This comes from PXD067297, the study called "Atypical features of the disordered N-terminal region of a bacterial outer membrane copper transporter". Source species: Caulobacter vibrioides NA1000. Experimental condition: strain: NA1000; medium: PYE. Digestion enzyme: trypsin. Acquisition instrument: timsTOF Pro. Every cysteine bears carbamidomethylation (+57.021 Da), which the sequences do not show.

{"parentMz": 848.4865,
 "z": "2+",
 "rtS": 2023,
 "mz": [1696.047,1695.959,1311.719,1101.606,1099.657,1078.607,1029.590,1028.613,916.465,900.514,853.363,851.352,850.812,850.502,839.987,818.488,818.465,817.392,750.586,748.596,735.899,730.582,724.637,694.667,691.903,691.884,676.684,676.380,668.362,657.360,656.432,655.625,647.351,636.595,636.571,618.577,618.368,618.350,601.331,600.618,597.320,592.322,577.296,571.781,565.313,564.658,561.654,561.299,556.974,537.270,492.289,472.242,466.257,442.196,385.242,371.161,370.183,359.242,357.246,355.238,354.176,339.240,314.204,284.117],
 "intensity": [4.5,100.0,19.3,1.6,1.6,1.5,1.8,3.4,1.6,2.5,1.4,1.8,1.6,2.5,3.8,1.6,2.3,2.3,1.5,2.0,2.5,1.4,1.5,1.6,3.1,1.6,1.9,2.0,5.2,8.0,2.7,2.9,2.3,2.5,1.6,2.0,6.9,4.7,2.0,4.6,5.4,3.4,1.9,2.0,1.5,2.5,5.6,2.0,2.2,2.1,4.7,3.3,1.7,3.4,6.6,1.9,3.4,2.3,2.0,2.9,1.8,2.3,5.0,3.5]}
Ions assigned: [(314.204, "b3+"), (357.246, "a4+"), (385.242, "b4+"), (597.320, "b6+"), (601.331, "y5-NH3+"), (618.350, "y5+"), (647.351, "y12-H2O++"), (668.362, "b7+"), (691.884, "y13++"), (818.465, "y7+"), (1028.613, "y9+"), (1078.607, "b11+"), (1099.657, "y10+"), (1311.719, "y12+"), (1695.959, "precursor+")]
Plausible peptides:
#1 LLSAPDAPITVTVDRK, probability 60%
#2 LISAPDAPITVTVDRK, probability 30%
The sequence fits with Ile and with Leu.